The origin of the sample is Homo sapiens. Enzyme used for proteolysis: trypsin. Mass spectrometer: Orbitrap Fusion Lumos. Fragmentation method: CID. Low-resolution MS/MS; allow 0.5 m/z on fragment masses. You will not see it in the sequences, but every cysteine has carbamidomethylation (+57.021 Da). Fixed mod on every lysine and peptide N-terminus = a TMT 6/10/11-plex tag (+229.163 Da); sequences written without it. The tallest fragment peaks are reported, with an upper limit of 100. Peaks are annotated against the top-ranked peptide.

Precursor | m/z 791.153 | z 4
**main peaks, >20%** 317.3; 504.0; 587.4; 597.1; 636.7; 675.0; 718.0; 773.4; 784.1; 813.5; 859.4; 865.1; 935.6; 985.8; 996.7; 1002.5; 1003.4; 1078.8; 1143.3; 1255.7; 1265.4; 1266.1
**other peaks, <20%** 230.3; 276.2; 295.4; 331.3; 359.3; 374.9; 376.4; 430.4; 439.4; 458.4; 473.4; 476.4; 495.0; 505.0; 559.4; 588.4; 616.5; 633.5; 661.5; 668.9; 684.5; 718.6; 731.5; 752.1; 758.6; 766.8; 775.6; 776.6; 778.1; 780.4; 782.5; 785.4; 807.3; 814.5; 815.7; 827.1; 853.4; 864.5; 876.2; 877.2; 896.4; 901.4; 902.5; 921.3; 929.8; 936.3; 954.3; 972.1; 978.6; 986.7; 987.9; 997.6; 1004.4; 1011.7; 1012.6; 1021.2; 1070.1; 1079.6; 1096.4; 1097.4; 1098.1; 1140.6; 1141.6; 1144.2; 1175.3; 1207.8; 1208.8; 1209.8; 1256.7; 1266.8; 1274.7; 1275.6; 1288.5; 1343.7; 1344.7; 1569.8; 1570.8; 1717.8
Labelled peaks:
| m/z | ion |
|---|---|
| 376.4 | y1 |
| 633.5 | y3 |
| 317.3 | y3++ |
| 374.9 | y4++ |
| 439.4 | y5++ |
| 504.0 | y6++ |
| 597.1 | y8++ |
| 661.5 | y9++ |
| 775.6 | y11++ |
| 954.3 | y12++ |
| 636.7 | y12+++ |
| 675.0 | y13+++ |
| 1175.3 | y16++ |
| 784.1 | y16+++ |
| 1288.5 | y18++ |
| 859.4 | y18+++ |
| 935.6 | y20+++ |
| 359.3 | b1 |
| 458.4 | b2 |
| 587.4 | b3 |
| 684.5 | b4 |
| 813.5 | b5 |
| 1140.6 | b8 |
| 1255.7 | b9 |
| 807.3 | b10++ |
| 864.5 | b11++ |
| 921.3 | b12++ |
| 985.8 | b13++ |
| 1021.2 | b14++ |
| 1078.8 | b15++ |
| 1143.3 | b16++ |
| 1207.8 | b17++ |
| 1265.4 | b18++ |
| 616.5 | y3-NH3 |
| 731.5 | y4-NH3 |
| 331.3 | a1 |
| 430.4 | a2 |
| 559.4 | a3 |
| 718.0 | y10++ or y14+++ |
| 588.4 | b3 M+1 |
| 814.5 | b5 M+1 |
| 1256.7 | b9 M+1 |
Ranked matches:
* EVEPEPTEDKDLEADEEDTRK [99%]
Chemical formula: C125[13C]12H220N29[15N]3O52 | Calculated mass: 3160.5868 Da | Explained intensity: 66% | Bonds covered: 17 of 20 | Protein match: Eukaryotic translation initiation factor 2 subunit 2 (EIF2S2, P20042) | Position in protein: 43-63 | Measured neutral mass: 3160.583 Da | Residues the ladder does not order: P6-E8, T19-R20